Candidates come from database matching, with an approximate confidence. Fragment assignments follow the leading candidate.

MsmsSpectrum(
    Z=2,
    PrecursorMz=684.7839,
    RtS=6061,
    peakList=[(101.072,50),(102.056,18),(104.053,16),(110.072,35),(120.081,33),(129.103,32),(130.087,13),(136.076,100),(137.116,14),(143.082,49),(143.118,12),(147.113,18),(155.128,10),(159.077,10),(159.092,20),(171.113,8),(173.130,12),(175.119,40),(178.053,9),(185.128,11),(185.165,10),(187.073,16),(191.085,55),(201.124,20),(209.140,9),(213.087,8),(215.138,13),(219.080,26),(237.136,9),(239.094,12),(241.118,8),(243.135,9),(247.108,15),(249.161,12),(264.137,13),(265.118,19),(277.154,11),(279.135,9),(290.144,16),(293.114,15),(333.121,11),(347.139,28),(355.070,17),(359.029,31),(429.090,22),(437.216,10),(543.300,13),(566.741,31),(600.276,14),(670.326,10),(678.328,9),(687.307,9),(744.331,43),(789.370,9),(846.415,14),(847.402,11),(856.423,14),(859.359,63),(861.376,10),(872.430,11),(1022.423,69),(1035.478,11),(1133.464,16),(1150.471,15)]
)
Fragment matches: 175.119 (y1); 290.144 (y2); 437.216 (y3); 600.276 (y4); 687.307 (y5); 744.331 (y6); 859.359 (y7); 1022.423 (y8); 1150.471 (y9); 219.080 (b2); 347.139 (b3); 1133.464 (y9-NH3); 566.741 (y9-H2O 2+); 191.085 (a2); 101.072 (immonium Q); 104.053 (immonium M); 120.081 (immonium F); 136.076 (immonium Y)
Putative peptide: SMQYN(+0.98)GSYFDR 0.99
Molecular formula: C59H81N15O21S; Explained intensity: 49%; Bonds covered: 9 of 10; Precursor neutral mass: 1367.553 Da

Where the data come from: The biological source of the sample is Homo sapiens. Sample conditions: material: prostate tissue (FFPE radical prostatectomy); extract: whole cell protein extract, SAX fractionated; method: Super-SILAC spike-in reference, Q Exactive. Cleaved with trypsin. Fragmented by HCD.